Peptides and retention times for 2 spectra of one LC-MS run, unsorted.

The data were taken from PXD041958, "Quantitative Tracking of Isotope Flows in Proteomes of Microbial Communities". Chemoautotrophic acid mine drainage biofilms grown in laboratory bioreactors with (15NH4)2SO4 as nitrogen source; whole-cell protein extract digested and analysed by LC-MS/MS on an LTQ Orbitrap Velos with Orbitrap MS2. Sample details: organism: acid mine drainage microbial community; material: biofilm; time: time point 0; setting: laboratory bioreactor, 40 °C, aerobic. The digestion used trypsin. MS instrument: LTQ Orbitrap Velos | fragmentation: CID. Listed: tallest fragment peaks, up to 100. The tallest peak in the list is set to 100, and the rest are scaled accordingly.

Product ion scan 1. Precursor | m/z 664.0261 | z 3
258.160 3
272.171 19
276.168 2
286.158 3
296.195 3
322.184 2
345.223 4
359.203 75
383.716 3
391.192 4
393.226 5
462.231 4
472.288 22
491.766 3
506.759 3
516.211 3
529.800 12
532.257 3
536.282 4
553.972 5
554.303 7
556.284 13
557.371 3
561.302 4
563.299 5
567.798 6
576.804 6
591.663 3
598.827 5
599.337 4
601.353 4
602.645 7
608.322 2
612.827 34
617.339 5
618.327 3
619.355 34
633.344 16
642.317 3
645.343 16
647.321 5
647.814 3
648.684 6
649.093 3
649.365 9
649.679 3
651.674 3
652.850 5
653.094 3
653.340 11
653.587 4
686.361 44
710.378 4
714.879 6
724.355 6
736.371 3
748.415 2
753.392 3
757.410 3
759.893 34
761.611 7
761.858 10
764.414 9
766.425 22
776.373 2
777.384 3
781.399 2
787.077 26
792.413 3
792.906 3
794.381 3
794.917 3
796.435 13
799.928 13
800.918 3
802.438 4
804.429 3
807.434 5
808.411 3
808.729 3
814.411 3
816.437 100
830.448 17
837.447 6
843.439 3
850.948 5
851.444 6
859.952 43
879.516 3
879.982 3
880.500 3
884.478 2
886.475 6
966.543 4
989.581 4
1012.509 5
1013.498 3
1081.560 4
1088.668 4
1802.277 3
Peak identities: 272.171 y2+ | 359.203 y3+ | 472.288 y4+ | 619.355 y5+ | 766.425 y6+ | 383.716 y6++ | 879.516 y7+ | 617.339 y10++ | 757.410 b7+ | 491.766 b9++ | 556.284 b10++ | 612.827 b11++ | 686.361 b12++ | 759.893 b13++ | 816.437 b14++ | 859.952 b15++ | 748.415 y6-H2O+ | 807.434 b14-H2O++ | 850.948 b15-H2O++ | 851.444 b15-NH3++
Putative IDs:
#1 KGQ[Deamidated]IITDPQELFFLSPR | 0.90
RT (min): 90.5

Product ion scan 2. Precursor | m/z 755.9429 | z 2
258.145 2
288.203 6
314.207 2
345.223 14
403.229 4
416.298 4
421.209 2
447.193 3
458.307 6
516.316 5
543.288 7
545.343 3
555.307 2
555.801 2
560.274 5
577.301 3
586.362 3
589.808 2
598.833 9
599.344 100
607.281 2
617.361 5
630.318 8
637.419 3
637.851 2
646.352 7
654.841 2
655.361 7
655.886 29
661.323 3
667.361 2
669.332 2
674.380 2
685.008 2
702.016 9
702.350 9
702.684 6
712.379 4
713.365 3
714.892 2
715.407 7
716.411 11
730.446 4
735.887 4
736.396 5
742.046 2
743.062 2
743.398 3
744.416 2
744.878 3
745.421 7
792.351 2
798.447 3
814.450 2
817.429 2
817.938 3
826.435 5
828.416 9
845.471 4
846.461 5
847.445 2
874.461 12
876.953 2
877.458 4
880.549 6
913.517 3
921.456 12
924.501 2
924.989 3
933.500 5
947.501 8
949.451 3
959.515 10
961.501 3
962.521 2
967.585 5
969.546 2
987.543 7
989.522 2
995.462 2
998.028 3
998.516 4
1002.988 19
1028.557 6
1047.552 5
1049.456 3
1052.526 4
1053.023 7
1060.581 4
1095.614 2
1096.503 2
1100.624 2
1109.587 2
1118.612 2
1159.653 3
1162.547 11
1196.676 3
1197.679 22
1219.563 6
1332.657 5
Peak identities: 288.203 y2+ | 416.298 y3+ | 545.343 y4+ | 674.380 y5+ | 745.421 y6+ | 874.461 y7+ | 987.543 y8+ | 1100.624 y9+ | 1197.679 y10+ | 599.344 y10++ | 655.886 y11++ | 314.207 b3+ | 637.419 b6+
Putative IDs:
#1 SILPLIEAQ[Deamidated]EKLR | 0.99
RT (min): 83.1